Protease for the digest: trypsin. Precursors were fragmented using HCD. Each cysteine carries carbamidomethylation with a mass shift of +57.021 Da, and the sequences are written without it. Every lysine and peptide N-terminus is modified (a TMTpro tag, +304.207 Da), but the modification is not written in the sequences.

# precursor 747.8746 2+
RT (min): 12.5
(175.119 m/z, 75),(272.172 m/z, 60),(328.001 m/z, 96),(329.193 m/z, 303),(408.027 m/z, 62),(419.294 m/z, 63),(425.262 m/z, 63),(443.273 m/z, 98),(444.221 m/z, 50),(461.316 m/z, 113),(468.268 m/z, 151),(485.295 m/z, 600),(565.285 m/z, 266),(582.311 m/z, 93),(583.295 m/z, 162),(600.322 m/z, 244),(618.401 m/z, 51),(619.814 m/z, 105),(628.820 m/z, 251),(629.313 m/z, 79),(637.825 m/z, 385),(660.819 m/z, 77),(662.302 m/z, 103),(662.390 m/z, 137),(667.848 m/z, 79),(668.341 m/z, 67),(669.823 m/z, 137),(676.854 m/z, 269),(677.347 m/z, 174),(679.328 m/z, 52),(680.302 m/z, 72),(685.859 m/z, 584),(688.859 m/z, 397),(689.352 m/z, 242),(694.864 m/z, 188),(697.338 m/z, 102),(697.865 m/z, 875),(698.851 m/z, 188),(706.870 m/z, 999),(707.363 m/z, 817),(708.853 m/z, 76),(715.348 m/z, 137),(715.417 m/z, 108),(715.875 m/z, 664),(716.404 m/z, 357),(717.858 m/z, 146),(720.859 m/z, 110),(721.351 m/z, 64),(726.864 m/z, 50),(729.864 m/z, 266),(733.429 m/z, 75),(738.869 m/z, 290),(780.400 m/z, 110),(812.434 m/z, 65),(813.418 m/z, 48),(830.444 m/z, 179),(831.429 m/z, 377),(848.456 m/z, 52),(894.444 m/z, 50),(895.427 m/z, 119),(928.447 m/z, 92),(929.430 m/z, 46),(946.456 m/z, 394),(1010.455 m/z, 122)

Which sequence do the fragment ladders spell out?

A precursor at m/z 747.8746 with charge 2+ means a neutral mass of 1493.735 Da.

Starting from water plus a proton (19.018), the y series reads from the C-terminus:
y1 175.119: +156.101 = R
y2 272.172: +97.053 = P
y3 329.193: +57.021 = G
y4 485.295: +156.102 = R
y5 600.322: +115.027 = D
y6 715.348: +115.026 = D
Beyond the last y ion, up to the whole peptide (MH+): 779.39 = an unresolved gap

b ions, from the N-terminus, starting at a proton (1.007):
b1 461.316: +460.309 = R with the terminal +304.21
b 780.400: +319.084 = an unresolved gap
b 895.427: +115.027 = D
b 1010.455: +115.028 = D

That gives R[319.084 Da]DDRGPR; these steps do not settle the rest.

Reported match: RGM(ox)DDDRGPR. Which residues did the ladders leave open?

Gap 319.084 -> GM(ox)D (319.084)
The peptide's calculated mass is 1493.733 Da.

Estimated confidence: 99%
Peak labels: {"175.119": "y1", "272.172": "y2", "329.193": "y3", "461.316": "b1", "468.268": "y4-NH3", "485.295": "y4", "582.311": "y5-H2O", "583.295": "y5-NH3", "600.322": "y5", "660.819": "b9^2", "697.338": "y6-H2O", "715.348": "y6", "715.875": "prec-CH4SO^2", "716.404": "b4-CH4SO", "738.869": "prec-H2O^2", "780.400": "b4", "831.429": "b5-CH4SO", "895.427": "b5", "946.456": "b6-CH4SO", "1010.455": "b6"}